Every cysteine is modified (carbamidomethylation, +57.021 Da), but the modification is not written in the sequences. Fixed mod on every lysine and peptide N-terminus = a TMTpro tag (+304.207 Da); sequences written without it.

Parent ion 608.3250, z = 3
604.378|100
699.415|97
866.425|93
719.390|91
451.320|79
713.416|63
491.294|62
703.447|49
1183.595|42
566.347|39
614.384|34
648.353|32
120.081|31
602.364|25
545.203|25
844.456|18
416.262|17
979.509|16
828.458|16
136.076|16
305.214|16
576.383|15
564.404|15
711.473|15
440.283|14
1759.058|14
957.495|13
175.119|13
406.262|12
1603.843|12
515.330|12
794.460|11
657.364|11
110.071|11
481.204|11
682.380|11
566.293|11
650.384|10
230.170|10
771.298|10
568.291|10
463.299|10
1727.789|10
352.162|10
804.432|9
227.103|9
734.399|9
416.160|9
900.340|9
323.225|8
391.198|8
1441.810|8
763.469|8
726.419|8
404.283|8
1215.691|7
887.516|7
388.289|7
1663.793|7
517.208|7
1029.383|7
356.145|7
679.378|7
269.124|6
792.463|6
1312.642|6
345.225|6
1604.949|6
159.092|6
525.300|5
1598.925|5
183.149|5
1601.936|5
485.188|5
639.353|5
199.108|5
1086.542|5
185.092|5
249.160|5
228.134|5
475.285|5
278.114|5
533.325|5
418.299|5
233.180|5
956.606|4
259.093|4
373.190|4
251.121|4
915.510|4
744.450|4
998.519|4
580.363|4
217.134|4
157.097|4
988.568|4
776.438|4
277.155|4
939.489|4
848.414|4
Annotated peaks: [(451.320, "y1 +K"), (566.347, "y2 +D"), (713.416, "y3 +F"), (844.456, "y4 +M"), (404.283, "b1 +V"), (533.325, "b2 +E"), (648.353, "b3 +D"), (719.390, "b4 +A"), (866.425, "b5 +M[+15.9949]"), (979.509, "b6 +L"), (848.414, "b5-H2O"), (915.510, "b6-CH4SO"), (120.081, "F immonium"), (305.214, "whole tag")]
Candidate: VEDAM[+15.9949]LMFDK
Confidence: confident, 99%
Elemental formula: C68[13C]14H133N13[15N]4O24S2 | Monoisotopic mass: 1821.9502 Da | Intensity explained: 32% | Bond coverage: 9 of 9 | Measured neutral mass: 1821.953 Da | Residues whose order the peaks leave open: none

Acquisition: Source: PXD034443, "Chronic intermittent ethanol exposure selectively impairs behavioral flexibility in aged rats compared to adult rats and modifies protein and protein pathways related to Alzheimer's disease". The biological material was derived from Rattus norvegicus. Enzyme used for proteolysis: trypsin. MS used: Q Exactive HF.